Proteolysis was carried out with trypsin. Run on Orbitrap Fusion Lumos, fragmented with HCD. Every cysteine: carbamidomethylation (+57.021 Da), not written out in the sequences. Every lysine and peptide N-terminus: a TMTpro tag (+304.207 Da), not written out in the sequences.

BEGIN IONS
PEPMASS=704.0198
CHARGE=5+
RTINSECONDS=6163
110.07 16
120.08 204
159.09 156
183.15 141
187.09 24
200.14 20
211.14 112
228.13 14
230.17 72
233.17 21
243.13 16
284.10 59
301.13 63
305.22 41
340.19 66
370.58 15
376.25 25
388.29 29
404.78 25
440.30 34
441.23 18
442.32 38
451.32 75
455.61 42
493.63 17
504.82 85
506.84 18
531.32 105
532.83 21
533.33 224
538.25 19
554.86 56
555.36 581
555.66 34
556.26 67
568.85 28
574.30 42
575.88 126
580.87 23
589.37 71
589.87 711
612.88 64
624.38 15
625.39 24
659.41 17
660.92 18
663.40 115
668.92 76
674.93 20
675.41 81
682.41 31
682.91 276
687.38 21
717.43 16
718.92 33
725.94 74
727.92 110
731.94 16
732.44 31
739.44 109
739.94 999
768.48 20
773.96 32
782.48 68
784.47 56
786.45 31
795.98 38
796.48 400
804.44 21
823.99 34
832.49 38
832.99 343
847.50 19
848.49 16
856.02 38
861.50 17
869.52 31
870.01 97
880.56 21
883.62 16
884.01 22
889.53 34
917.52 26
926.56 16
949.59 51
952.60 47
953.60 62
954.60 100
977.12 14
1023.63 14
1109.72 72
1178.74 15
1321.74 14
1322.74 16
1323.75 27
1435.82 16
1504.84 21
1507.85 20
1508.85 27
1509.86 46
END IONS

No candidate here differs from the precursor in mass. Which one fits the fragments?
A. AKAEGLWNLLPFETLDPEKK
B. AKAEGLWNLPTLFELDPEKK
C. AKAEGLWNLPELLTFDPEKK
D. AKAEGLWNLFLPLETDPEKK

Answer: D
The matched b and y ions number 19 for A, 18 for B, 18 for C and 26 for D.

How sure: very strong
Fragment annotation:
- imm(F), 120.08
- imm(W), 159.09
- int LP-CO, 183.15
- int NL-CO, 200.14
- int LP, 211.14
- int NL, 228.13
- int LE, 243.13
- int WN, 301.13
- tag ion, 305.22
- int PLE, 340.19
- y4+++, 370.58
- b1, 376.25
- b2++, 404.78
- b3++, 440.30
- int PLET, 441.23
- y2++, 442.32
- y1, 451.32
- b4++, 504.82
- y3++, 506.84
- b5++, 533.33
- y4++, 555.36
- y9+++, 555.66
- int PLETD, 556.26
- b6-H2O++, 580.87
- b6++, 589.87
- y5++, 612.88
- int PEK, 659.41
- y6++, 663.40
- b7++, 682.91
- y7-H2O++, 718.92
- y7++, 727.92
- b8++, 739.94
- y8++, 784.47
- b9++, 796.48
- y9-H2O++, 823.99
- y9++, 832.99
- b10-NH3++, 861.50
- b10++, 870.01
- y2, 883.62
- y10++, 889.53
- b11++, 926.56
- y4, 1109.72
- b6, 1178.74